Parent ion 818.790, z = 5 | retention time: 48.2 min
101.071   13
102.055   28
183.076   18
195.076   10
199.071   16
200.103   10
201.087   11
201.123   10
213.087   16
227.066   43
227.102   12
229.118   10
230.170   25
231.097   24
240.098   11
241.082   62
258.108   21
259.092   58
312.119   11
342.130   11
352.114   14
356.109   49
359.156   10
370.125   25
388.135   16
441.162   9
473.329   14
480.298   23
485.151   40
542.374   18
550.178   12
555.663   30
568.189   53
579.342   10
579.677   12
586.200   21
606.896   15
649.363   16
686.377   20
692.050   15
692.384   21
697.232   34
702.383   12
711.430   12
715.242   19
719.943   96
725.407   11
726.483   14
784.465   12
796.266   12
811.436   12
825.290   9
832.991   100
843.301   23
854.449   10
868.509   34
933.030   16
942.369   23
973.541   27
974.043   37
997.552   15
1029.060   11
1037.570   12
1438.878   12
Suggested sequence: (+229.16)-ET(+79.97)EQVEEEAQEEEVQEEAPEPEEK(+229.16)PRPK(+229.16) 90%
Calculated mass: 4088.9560 Da | Backbone bonds with an ion: 10 of 27 | From protein: Isoform B3e17 of Troponin T, fast skeletal muscle (Tnnt3, Q9QZ47-10) | Location: 5-32 | Organism: Mus musculus | Observed mass: 4088.914 Da | Termini: one end was not made by the enzyme | Order not fixed by the main ion series: E1-Q15, P21-E22, P25-R26, P27-K28
Fragment assignments:
  101.071 immonium Q
  102.055 immonium E
  230.170 whole tag
  370.125 int(EEE-H2O)
  388.135 int(EEE)
  473.329 y2
  480.298 y8³⁺
  542.374 y5²⁺
  555.663 y10³⁺
  579.342 y11³⁺
  579.677 y11³⁺ M+1
  606.896 y6²⁺
  711.430 y8-NH3²⁺
  719.943 y8²⁺
  726.483 y4
  784.465 y9²⁺
  832.991 y10²⁺
  868.509 y11²⁺
  933.030 y12²⁺
  997.552 y13²⁺
  1438.878 y8

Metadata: The sample was obtained from Mus musculus. Experimental condition: strain: C57BL/6J; material: quadriceps muscle; extract: TiO2 phosphopeptide enrichment (acetyl-lysine flow-through); sex: female; mixed groups: young, aged, aged + Corylin, pooled reference. Cleavage enzyme: trypsin. Spectrometer: Orbitrap Fusion Lumos.